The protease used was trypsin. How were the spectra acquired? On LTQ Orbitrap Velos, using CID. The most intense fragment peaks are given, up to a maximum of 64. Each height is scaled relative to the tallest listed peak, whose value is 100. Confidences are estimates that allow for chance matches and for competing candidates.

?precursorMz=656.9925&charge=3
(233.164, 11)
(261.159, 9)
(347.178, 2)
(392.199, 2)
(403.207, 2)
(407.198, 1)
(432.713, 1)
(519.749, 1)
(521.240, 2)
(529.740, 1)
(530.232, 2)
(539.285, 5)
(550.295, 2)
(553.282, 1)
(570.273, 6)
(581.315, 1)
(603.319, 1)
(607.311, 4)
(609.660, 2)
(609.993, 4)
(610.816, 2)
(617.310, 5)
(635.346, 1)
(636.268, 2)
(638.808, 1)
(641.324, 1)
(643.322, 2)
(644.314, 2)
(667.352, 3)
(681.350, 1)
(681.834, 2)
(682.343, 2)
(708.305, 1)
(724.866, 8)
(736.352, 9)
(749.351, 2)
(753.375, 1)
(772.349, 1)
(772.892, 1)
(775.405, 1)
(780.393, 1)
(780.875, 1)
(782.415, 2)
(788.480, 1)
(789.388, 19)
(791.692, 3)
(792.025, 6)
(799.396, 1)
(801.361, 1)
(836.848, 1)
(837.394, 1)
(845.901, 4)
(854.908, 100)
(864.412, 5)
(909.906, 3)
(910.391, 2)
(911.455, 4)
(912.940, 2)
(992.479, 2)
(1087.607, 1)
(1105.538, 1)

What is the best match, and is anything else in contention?
FLMEDLKDIQESLMEK
Assignment confidence: 0.99
Could also be: none

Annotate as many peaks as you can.
a2 233.164 | b2 261.159 | b3 392.199 | y3 407.198 | y7^2+ 432.713 | b4 521.240 | b9^2+ 553.282 | y14^3+ 570.273 | y5 607.311 | y10^2+ 610.816 | b10^2+ 617.310 | b5 636.268 | y11^2+ 667.352 | b11^2+ 681.834 | y12^2+ 724.866 | y6 736.352 | b6 749.351 | b13-H2O^2+ 772.892 | y13-NH3^2+ 780.875 | y13^2+ 789.388 | y14-H2O^2+ 845.901 | y14^2+ 854.908 | y7 864.412 | y15^2+ 911.455 | b8 992.479